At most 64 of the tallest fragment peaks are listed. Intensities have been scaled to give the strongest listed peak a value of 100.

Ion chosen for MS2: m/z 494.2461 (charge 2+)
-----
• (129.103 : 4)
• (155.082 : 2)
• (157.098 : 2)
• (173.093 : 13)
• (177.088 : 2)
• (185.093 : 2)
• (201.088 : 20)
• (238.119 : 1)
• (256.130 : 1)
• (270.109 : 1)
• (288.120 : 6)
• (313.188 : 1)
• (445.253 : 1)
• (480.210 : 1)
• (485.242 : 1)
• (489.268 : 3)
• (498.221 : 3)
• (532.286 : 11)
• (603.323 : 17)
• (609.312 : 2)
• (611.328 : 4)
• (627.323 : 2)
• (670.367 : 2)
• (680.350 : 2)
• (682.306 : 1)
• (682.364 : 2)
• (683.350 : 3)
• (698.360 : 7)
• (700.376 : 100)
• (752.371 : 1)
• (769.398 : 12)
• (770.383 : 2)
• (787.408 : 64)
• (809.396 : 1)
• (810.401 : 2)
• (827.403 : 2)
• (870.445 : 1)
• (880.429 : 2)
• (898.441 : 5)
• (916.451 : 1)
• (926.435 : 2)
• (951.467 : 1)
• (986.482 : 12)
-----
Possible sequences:
- AESPASRQAA 99%
PTMs: none
Molecular formula: C39H66N14O16
Share of listed intensity explained: 84%
Bond coverage: 8 of 9
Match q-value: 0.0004
Observed mass: 986.478 Da
Stretches of unproven order: R7-Q8
Matched peaks: 445.253 y4+; 532.286 y5+; 603.323 y6+; 700.376 y7+; 787.408 y8+; 916.451 y9+; 201.088 b2+; 288.120 b3+; 827.403 b8+; 898.441 b9+; 682.364 y7-H2O+; 683.350 y7-NH3+; 769.398 y8-H2O+; 770.383 y8-NH3+; 270.109 b3-H2O+; 809.396 b8-H2O+; 880.429 b9-H2O+; 173.093 a2+; 870.445 a9+; 485.242 precursor-H2O++; 157.098 SP-CO internal; 185.093 SP internal; 238.119 SPA-H2O internal; 256.130 SPA internal; 611.328 PASRQA internal

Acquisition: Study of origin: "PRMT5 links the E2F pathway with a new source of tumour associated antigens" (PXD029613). The origin of the sample is Homo sapiens. Conditions of this sample: strain: HCT116; material: colon cancer cells. The workflow contained no protease digestion step. The spectra were recorded on Orbitrap Fusion Lumos.